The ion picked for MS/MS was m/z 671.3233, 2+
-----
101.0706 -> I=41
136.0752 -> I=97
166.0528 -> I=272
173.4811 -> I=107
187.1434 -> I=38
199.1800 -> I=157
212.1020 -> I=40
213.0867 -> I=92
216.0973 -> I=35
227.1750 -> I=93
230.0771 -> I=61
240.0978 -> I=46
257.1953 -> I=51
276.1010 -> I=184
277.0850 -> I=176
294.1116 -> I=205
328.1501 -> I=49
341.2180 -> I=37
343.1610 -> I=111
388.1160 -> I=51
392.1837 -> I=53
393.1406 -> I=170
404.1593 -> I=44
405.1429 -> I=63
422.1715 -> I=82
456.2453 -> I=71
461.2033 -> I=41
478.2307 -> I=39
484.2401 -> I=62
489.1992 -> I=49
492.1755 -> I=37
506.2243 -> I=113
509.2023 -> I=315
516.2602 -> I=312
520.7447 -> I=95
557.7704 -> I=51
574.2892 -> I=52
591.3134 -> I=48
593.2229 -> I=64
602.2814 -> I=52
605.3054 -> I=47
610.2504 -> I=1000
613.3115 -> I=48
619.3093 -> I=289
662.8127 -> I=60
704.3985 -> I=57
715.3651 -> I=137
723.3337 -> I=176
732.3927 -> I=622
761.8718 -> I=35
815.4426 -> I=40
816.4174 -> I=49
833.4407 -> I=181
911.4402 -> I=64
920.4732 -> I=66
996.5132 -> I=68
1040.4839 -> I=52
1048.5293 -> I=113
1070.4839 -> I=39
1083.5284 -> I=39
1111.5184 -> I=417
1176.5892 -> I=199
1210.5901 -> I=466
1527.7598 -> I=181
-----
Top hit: IINDYITSQQM[+15.9949]
Reliability: 0.60
Other possibilities: ILNDYITSQQM[+15.9949], 0.35
The sequence fits with Ile and with Leu.
Precursor neutral mass: 1340.632 Da
Annotation (top candidate): y1 +M[+15.9949] = 166.0528 | y2 +Q = 294.1116 | y3 +Q = 422.1715 | y4 +S = 509.2023 | y5 +T = 610.2504 | y6 +I = 723.3337 | b2 +II = 227.1750 | b3 +N = 341.2180 | b4 +D = 456.2453 | b5 +Y = 619.3093 | b6 +I = 732.3927 | b7 +T = 833.4407 | b8 +S = 920.4732 | b9 +Q = 1048.5293 | b10 +Q = 1176.5892 | y2-H2O = 276.1010 | y2-NH3 = 277.0850 | y3-H2O = 404.1593 | y3-NH3 = 405.1429 | y4-NH3 = 492.1755 | y5-NH3 = 593.2229 | b5-NH3 = 602.2814 | b6-NH3 = 715.3651 | b7-NH3 = 816.4174 | a2 = 199.1800 | a5 = 591.3134 | a6 = 704.3985 | prec-NH3^2+ = 662.8127 | int SQ = 216.0973 | int ND = 230.0771 | int IND = 343.1610 | int DYI = 392.1837 | int NDY = 393.1406 | int INDY = 506.2243 | immonium Q = 101.0706 | immonium Y = 136.0752

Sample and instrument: The sample originates from Homo sapiens. The sample: run type: fraction series; strain: SK-N-MC expressing HLA-A*02:01; material: cells; health: Ewing sarcoma; treatment: untreated; extract: HLA class I peptides (bb7.2 immunoprecipitation); fraction: 10. Peptides analyzed as is, no protease digest. The spectra were recorded on Orbitrap Fusion.